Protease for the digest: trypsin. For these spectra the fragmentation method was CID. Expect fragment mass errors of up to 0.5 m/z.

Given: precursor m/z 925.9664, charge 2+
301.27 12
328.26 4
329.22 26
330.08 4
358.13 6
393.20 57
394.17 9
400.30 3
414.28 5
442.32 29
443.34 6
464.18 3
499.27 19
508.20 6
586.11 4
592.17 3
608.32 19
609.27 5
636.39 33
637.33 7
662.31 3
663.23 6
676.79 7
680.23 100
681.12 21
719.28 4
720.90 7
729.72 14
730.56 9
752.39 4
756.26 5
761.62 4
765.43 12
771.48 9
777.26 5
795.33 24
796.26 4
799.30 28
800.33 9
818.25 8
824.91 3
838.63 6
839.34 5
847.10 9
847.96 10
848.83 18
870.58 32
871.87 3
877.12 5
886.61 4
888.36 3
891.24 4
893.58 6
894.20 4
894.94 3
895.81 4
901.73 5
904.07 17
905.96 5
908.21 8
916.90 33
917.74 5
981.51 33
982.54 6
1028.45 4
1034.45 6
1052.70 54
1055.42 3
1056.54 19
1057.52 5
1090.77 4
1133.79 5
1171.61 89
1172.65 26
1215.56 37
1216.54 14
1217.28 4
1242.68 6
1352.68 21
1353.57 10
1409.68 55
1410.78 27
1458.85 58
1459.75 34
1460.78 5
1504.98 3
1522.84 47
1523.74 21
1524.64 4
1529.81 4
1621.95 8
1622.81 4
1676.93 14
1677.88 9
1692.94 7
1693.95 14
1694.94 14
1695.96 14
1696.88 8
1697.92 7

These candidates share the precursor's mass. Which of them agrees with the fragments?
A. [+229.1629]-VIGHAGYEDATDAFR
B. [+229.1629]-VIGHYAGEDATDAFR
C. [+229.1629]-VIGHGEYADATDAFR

Choice B, [+229.1629]-VIGHYAGEDATDAFR. Ion types: b and y; matched: 27 for A, 31 for B and 26 for C.

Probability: 0.99
Interpreted peaks: 393.20: y3; 508.20: y4; 680.23: y6; 795.33: y7; 981.51: y9; 1052.70: y10; 1215.56: y11; 1352.68: y12; 676.79: y12^2; 1409.68: y13; 1522.84: y14; 329.22: b1; 442.32: b2; 499.27: b3; 636.39: b4; 799.30: b5; 870.58: b6; 1056.54: b8; 1171.61: b9; 1242.68: b10; 1458.85: b12; 1529.81: b13; 765.43: b13^2; 1676.93: b14; 662.31: y6-H2O; 777.26: y7-H2O; 1034.45: y10-H2O; 301.27: a1; 414.28: a2; 771.48: a5; 608.32: a4 or y11^2; 916.90: prec-H2O^2; 394.17: y3 M+1; 443.34: b2 M+1; 637.33: b4 M+1; 681.12: y6 M+1; 796.26: y7 M+1; 800.33: b5 M+1; 982.54: y9 M+1; 1057.52: b8 M+1; 1172.65: b9 M+1; 1216.54: y11 M+1; 1353.57: y12 M+1; 1410.78: y13 M+1; 1459.75: b12 M+1; 1523.74: y14 M+1; 1677.88: b14 M+1